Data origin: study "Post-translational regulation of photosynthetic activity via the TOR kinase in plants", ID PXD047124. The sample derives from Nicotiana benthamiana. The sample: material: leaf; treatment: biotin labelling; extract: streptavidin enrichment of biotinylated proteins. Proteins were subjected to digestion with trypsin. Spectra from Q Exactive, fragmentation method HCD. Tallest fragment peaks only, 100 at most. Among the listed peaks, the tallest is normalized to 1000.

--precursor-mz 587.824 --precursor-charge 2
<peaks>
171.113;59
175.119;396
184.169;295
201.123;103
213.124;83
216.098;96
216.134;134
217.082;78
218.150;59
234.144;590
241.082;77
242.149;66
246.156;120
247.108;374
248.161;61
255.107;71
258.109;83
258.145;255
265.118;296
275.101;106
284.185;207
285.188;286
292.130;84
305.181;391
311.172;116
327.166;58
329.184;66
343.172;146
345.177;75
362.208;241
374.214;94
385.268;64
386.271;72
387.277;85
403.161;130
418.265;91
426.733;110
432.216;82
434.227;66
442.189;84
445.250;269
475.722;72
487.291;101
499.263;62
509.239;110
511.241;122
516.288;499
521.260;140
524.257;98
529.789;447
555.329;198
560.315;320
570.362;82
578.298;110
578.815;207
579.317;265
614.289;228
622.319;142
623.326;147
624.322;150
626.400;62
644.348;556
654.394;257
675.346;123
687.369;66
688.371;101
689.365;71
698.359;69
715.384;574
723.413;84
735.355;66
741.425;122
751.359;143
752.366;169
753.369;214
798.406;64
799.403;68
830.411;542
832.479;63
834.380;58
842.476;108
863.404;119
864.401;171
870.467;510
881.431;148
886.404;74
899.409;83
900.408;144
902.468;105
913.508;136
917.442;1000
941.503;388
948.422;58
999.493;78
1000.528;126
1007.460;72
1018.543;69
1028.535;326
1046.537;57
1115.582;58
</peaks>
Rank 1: RADVIVSEASK, 0.99
PTMs: none
Molecular formula: C49H87N15O18
Calculated monoisotopic mass: 1173.6354 Da
Intensity explained: 28%
Backbone bonds with an ion: 8 of 10
Order not fixed by the main ion series: A2-D3, V4-I5
Peak assignments:
- y2, 234.144
- b8, 870.467
- y3, 305.181
- b9, 941.503
- b10, 1028.535
- precursor-17^2+, 579.317
- b6, 654.394
- b7-18^2+, 362.208
- precursor-18^2+, 578.815
- b5, 555.329
- b3, 343.172
- y5, 521.260
- a9, 913.508
- y2-18, 216.134
- y10-18, 1000.528
- b7, 741.425
- b8-18^2+, 426.733
- a8, 842.476
- b7-18, 723.413
- y10, 1018.543
- y4, 434.227
- y8, 832.479
- a6, 626.400
Probably mixed in: SGLSDAQAAQAR (2+), giving y1 175.119, y2 246.156, b3 258.145, b4 345.177, y3 374.214, y4 445.250, y5 516.288, y6 644.348, y7 715.384, y8 830.411, y9 917.442